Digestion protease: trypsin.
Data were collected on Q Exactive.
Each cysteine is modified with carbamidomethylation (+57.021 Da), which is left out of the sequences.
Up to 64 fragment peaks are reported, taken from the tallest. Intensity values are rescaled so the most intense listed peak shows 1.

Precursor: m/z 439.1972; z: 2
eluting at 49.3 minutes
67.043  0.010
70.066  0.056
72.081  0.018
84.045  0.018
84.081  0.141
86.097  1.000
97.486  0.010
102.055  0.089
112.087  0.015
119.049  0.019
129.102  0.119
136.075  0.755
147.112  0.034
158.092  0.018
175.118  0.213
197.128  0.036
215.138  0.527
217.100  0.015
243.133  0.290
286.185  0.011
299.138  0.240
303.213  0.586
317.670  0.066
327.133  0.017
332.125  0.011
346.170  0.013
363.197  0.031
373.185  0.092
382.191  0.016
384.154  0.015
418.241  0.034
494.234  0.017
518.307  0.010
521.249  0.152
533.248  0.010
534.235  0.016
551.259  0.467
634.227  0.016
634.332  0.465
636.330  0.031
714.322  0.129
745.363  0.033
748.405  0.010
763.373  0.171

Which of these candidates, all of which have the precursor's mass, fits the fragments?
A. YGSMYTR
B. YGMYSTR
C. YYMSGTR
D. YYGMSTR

D fits best. Matched b and y ions per candidate: 2 for A, 3 for B, 4 for C and 7 for D.

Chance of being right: 99%
Peak assignments: imm. Y (136.08), y5 (551.26), a2 (299.14), y1 (175.12), y6 (714.32), y3 (363.20), y1-NH3 (158.09), b2 (327.13), y4 (494.23), y5-NH3 (534.24), imm. R-NH3 (112.09), b3 (384.15), y3-NH3 (346.17), y5-H2O (533.25)